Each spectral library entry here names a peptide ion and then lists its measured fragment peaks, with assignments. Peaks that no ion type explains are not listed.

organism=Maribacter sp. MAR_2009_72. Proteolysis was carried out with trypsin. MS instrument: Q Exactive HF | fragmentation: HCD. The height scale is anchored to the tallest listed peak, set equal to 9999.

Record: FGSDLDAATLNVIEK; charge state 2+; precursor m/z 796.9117
m/z 120.081 intensiteit 7666 [imm F]
m/z 129.102 intensiteit 5421 [y1-H2O+]
m/z 130.087 intensiteit 1521 [y1-NH3+]
m/z 147.113 intensiteit 2484 [y1+]
m/z 177.102 intensiteit 855 [a2+]
m/z 187.145 intensiteit 1359 [internal TL-CO]
m/z 201.123 intensiteit 4005 [internal DL-CO]
m/z 205.098 intensiteit 4740 [b2+]
m/z 215.139 intensiteit 836 [internal TL]
m/z 228.135 intensiteit 1436 [internal LN]
m/z 229.120 intensiteit 1137 [internal DL]
m/z 258.145 intensiteit 1173 [y2-H2O+]
m/z 276.156 intensiteit 1654 [y2+]
m/z 292.130 intensiteit 1337 [b3+]
m/z 344.146 intensiteit 1220 [internal DLD]
m/z 389.148 intensiteit 801 [b4-H2O+]
m/z 389.242 intensiteit 2760 [y3+]
m/z 407.155 intensiteit 2071 [b4+]
m/z 431.181 intensiteit 1225 [internal SDLD]
m/z 488.308 intensiteit 1365 [y4+]
m/z 502.227 intensiteit 1690 [b5-H2O+]
m/z 602.354 intensiteit 2180 [y5+]
m/z 715.432 intensiteit 1992 [y6+]
m/z 816.486 intensiteit 5034 [y7+]
m/z 887.520 intensiteit 4914 [y8+]
m/z 958.562 intensiteit 4669 [y9+]
m/z 1073.584 intensiteit 9999 [y10+]
m/z 1186.664 intensiteit 1523 [y11+]
m/z 1301.694 intensiteit 1407 [y12+]
Conf.: 0.99